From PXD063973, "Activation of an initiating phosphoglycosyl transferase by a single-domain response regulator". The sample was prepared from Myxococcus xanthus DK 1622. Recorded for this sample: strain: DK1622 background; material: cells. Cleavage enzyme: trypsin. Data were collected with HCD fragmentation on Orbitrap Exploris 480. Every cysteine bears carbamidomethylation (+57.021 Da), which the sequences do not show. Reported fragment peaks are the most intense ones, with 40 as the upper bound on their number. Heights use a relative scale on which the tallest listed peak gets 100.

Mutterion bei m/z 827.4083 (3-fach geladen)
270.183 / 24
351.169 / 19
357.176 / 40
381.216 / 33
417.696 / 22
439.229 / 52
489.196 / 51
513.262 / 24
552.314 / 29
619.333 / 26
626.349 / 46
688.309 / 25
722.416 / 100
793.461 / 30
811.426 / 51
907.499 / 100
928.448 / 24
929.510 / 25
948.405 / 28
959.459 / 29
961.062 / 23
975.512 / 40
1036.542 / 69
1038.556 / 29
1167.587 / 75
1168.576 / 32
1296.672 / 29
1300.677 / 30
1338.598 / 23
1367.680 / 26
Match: LDQVGIPDFEAGAMENAGLITYR (prob. 90%)
Chemical formula: C109H170N28O36S | Theoretical neutral mass: 2479.2053 Da | Error: -0.9 ppm | Bonds covered: 10 of 22 | Taxon: Myxococcus xanthus | Observed mass: 2479.203 Da
Fragment annotation:
439.23: y3+
552.31: y4+
722.42: y6+
793.46: y7+
907.50: y8+
1036.54: y9+
1167.59: y10+
357.18: b3+
513.26: b5+
626.35: b6+
270.18: VGI internal
489.20: PDFE internal